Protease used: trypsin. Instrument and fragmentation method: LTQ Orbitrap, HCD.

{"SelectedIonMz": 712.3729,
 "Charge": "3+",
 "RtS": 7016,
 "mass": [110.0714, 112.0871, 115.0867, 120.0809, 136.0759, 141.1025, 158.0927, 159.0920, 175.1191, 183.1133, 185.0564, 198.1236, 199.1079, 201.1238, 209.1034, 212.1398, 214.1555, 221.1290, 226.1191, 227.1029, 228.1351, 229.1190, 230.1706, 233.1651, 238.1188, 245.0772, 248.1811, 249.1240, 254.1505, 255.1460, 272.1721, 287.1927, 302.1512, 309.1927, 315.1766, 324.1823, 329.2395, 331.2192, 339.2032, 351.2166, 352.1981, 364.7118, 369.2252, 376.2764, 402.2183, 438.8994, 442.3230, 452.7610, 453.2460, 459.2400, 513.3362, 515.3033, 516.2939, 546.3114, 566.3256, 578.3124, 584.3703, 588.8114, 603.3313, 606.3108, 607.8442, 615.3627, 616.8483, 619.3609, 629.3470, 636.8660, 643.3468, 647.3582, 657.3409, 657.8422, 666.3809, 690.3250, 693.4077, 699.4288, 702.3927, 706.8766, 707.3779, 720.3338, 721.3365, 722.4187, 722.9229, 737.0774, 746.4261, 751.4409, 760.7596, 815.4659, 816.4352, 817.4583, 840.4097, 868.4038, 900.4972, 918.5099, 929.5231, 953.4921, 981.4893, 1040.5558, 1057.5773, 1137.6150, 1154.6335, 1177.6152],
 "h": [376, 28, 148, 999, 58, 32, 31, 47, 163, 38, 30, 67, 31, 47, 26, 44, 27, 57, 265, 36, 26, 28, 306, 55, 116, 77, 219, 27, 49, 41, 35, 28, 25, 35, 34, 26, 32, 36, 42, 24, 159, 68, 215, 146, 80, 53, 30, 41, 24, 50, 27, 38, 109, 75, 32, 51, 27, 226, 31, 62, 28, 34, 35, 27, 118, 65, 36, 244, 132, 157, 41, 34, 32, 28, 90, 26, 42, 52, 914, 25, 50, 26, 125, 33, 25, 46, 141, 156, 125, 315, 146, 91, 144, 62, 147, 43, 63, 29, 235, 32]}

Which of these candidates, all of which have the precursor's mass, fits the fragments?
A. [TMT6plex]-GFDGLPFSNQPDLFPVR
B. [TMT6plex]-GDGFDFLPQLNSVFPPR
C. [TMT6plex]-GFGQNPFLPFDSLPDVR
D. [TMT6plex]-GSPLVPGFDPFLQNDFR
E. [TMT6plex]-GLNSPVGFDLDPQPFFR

B, which is [TMT6plex]-GDGFDFLPQLNSVFPPR. Matches (b and y ions) = 5 for A, 17 for B, 2 for C, 3 for D and 2 for E.

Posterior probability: 0.90
Matched peaks:
| m/z | ion |
|---|---|
| 112.09 | imm. R-NH3 |
| 120.08 | imm. F |
| 158.09 | y1-NH3+ |
| 175.12 | y1+ |
| 198.12 | int. PQ-CO |
| 226.12 | int. PQ |
| 228.14 | int. LN |
| 230.17 | tag ion |
| 255.15 | y2-NH3+ |
| 272.17 | y2+ |
| 287.19 | b1+ |
| 339.20 | int. LPQ |
| 351.22 | y3-H2O+ |
| 352.20 | y3-NH3+ |
| 369.23 | y3+ |
| 402.22 | b2+ |
| 453.25 | int. PQLN |
| 459.24 | b3+ |
| 516.29 | y4+ |
| 578.31 | a4+ |
| 606.31 | b4+ |
| 615.36 | y5+ |
| 702.39 | y6+ |
| 721.34 | b5+ |
| 816.44 | y7+ |
| 840.41 | a6+ |
| 868.40 | b6+ |
| 929.52 | y8+ |
| 953.49 | a7+ |
| 981.49 | b7+ |
| 1040.56 | y9-NH3+ |
| 1057.58 | y9+ |
| 1137.62 | y10-NH3+ |
| 1154.63 | y10+ |